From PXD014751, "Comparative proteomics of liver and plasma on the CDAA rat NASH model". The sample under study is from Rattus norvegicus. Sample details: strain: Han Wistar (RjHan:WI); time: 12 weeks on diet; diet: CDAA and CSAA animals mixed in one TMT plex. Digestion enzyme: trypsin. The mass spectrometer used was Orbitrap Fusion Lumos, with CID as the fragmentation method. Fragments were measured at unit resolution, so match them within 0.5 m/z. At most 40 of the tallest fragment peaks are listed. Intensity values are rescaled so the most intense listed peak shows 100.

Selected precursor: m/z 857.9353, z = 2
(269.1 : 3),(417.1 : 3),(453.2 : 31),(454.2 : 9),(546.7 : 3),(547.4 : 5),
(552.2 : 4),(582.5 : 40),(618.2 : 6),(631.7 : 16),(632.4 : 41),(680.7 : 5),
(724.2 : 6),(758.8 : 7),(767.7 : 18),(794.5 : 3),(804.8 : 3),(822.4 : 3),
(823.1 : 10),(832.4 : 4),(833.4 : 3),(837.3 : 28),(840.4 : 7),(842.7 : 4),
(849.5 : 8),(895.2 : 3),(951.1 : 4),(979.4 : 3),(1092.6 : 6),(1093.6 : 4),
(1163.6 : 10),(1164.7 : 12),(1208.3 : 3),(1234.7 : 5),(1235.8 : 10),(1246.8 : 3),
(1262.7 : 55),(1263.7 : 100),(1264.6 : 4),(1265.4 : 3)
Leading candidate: [+229.1629]-ERGMEFLAVPSSY
Estimated probability: 99%
Mods: a TMT 6/10/11-plex tag on the N-terminus | Elemental formula: C74[13C]4H120N17[15N]O23S | Monoisotopic mass: 1713.8599 Da | Error: -2.2 ppm | From protein: 4-hydroxyphenylpyruvate dioxygenase (Hpd, P32755) | Location: 283-295 | Measured neutral mass: 1713.856 Da | Specificity: one end was not made by the enzyme | Residues whose order the peaks leave open: E1-E5, P10-S11
Ions assigned: 269.1 -> y2, 453.2 -> y4, 454.2 -> y4 iso1, 552.2 -> y5, 582.5 -> b8 2+, 631.7 -> b9 2+, 767.7 -> b12 2+, 832.4 -> b5, 979.4 -> b6, 1092.6 -> b7, 1093.6 -> b7 iso1, 1163.6 -> b8, 1234.7 -> a9, 1262.7 -> b9